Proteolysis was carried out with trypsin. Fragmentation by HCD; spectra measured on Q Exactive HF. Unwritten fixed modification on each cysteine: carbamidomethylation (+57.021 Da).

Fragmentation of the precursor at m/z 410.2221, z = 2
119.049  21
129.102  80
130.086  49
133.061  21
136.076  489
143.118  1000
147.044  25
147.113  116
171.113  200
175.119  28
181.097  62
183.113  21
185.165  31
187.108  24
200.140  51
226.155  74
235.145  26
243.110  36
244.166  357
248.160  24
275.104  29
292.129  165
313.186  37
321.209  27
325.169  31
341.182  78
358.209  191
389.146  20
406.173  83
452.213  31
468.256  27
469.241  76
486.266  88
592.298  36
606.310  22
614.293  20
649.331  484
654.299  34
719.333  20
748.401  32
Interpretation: AVYQNPK [firm]
Modified residues: none | Calculated mass: 818.4287 Da | Mass error: +1.2 ppm | Explained intensity: 86% | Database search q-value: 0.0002 | Precursor neutral mass: 818.430 Da | Peptide ends: one end was not made by the enzyme | Order taken from the database: none
Fragment assignments:
- a2, 143.118
- imm(Y), 136.076
- y5, 649.331
- y2, 244.166
- b2, 171.113
- y3, 358.209
- int YQ, 292.129
- y1, 147.113
- y4, 486.266
- int YQN, 406.173
- y1-H2O, 129.102
- y3-NH3, 341.182
- y4-NH3, 469.241
- y2-H2O, 226.155
- y1-NH3, 130.086
- int QN, 243.110
- y6, 748.401
- y5^2, 325.169
- y4-H2O, 468.256